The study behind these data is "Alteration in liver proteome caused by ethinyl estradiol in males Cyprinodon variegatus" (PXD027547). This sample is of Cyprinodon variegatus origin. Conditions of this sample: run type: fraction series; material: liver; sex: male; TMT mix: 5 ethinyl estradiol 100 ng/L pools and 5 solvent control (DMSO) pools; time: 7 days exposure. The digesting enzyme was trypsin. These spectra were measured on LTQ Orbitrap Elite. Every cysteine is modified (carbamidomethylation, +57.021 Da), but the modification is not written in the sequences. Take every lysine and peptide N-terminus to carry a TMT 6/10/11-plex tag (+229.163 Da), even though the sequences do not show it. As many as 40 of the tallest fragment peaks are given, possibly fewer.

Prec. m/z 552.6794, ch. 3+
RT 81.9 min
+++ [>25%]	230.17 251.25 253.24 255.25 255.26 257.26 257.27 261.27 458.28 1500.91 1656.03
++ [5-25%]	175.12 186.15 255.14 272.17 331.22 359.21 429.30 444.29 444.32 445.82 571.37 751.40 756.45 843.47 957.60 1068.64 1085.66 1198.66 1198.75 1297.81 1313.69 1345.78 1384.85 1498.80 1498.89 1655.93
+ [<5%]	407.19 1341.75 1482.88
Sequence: EVLQGSLAKPR - 0.99
Formula: C68[13C]8H132N18[15N]2O20; Calculated mass: 1655.0136 Da; Intensity explained: 33%; Cleavages seen: 8 of 10; Protein match: Ribosomal protein (A0A3Q2CH23); Residues: 15-25; Taxon: Cyprinodon variegatus; Measured neutral mass: 1655.016 Da; Order taken from the database: L7-K9
Assigned peaks:
175.12 y1
272.17 y2
957.60 y7
1085.66 y8
1198.75 y9
1297.81 y10
359.21 b1
458.28 b2
571.37 b3
756.45 b5
843.47 b6
1384.85 b9
255.14 y2-NH3
1068.64 y8-NH3
331.22 a1
1656.03 precursor
230.17 tag ion